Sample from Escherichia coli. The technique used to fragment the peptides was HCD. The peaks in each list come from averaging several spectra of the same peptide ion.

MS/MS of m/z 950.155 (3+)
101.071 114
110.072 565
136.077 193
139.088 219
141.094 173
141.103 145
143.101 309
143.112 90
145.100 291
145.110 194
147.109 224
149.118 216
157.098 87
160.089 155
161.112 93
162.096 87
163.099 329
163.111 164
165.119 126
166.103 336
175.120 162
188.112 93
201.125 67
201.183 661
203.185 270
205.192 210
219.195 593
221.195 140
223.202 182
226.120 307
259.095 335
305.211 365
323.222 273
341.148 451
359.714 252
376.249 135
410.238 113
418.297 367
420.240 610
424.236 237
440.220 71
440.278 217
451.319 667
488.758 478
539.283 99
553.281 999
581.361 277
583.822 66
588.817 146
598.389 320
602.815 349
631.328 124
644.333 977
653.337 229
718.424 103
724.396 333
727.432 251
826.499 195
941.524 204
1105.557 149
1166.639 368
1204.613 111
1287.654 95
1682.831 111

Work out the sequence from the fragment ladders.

Precursor: m/z 950.155; charge: 3+; neutral mass: 2847.443 Da.

y ions in order from the C-terminus, measured from water plus a proton (19.018):
y1 451.319: +432.301 = K(+304.21)
y2 598.389: +147.070 = F
y3 727.432: +129.043 = E
y4 826.499: +99.067 = V
y5 941.524: +115.025 = D
y7 1166.639: +225.115 = a gap, perhaps P + Q
Remaining mass between the last y ion and MH+: 1681.81 = a gap (residues unknown)

b series, N-terminal residue first, counted from a proton (1.007):
b1 418.297: +417.290 = L/I with the terminal +304.21
b2 581.361: +163.064 = Y
b3 718.424: +137.063 = H
b? 1105.557: +387.133 = a gap (residues unknown)
b? 1204.613: +99.056 = V
b? 1682.831: +478.218 = a gap (residues unknown)

These steps get as far as [iTRAQ8plex]-LYH(387.133 Da)V(478.218 Da)(225.115 Da)DVEFK[iTRAQ8plex], leaving the gaps open. Leu and Ile weigh the same, so both are written L.

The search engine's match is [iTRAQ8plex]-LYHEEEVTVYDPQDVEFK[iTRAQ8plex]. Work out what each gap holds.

387.133: EEE, 387.128 by calculation
478.218: TVYD, 478.206 by calculation
225.115: PQ, 225.111 by calculation
Whole peptide: calculated 2847.443 Da, measured 2847.443.

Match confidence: 0.99
Interpreted peaks:
101.071  immonium Q
110.072  immonium H
136.077  immonium Y
201.125  internal VT
226.120  internal PQ
259.095  internal EE
305.211  whole tag
341.148  internal DPQ
359.714  b3²⁺
418.297  b1
424.236  b4²⁺
440.220  internal PQDV
451.319  y1
488.758  b5²⁺
553.281  b6²⁺
581.361  b2
583.822  y7²⁺
598.389  y2
602.815  b7²⁺
644.333  b8-H2O²⁺
653.337  b8²⁺
718.424  b3
727.432  y3
826.499  y4
941.524  y5
1105.557  b6
1166.639  y7
1204.613  b7
1287.654  b8-H2O
1682.831  b11